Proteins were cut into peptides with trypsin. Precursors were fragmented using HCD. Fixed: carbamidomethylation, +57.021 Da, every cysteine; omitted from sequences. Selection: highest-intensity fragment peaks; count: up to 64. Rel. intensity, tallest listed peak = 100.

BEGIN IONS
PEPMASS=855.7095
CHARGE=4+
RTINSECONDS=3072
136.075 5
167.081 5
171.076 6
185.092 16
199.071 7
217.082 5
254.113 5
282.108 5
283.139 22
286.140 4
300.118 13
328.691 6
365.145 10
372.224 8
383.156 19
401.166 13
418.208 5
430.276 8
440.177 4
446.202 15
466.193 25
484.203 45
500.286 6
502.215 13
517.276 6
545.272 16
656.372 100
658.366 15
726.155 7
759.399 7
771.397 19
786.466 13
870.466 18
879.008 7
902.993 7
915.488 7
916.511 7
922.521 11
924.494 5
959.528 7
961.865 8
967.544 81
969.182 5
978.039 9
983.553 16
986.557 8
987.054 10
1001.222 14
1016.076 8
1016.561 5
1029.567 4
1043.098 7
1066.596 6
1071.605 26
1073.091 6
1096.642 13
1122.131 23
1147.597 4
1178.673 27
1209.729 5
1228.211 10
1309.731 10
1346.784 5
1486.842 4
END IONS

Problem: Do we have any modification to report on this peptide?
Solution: Negative.

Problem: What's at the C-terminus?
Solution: R, arginine.

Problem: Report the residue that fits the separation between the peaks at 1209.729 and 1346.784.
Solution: Subtraction gives 137.055, which matches the residue mass of histidine (H) (137.059).

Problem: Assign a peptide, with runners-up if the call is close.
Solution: ESTTTPGQYVLTGLQSGQPKHLLLVDPEGVVR (prob. 0.99)

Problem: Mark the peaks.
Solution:
* 430.276 = y(4)
* 656.372 = y(6)
* 328.691 = y(6)++
* 771.397 = y(7)
* 870.466 = y(8)
* 983.553 = y(9)
* 1096.642 = y(10)
* 1209.729 = y(11)
* 1346.784 = y(12)
* 786.466 = y(14)++
* 879.008 = y(16)++
* 922.521 = y(17)++
* 986.557 = y(18)++
* 1043.098 = y(19)++
* 1071.605 = y(20)++
* 1122.131 = y(21)++
* 1178.673 = y(22)++
* 1228.211 = y(23)++
* 1309.731 = y(24)++
* 967.544 = y(27)+++
* 1001.222 = y(28)+++
* 217.082 = b(2)
* 978.039 = y(18)-NH3++
* 199.071 = b(2)-H2O
* 300.118 = b(3)-H2O
* 401.166 = b(4)-H2O
* 502.215 = b(5)-H2O
* 283.139 = int(PGQ)
* 286.140 = int(EGV)
* 446.202 = int(PGQY)
* 545.272 = int(PGQYV)
* 136.075 = imm. Y
* 987.054 = y(18)++ isotope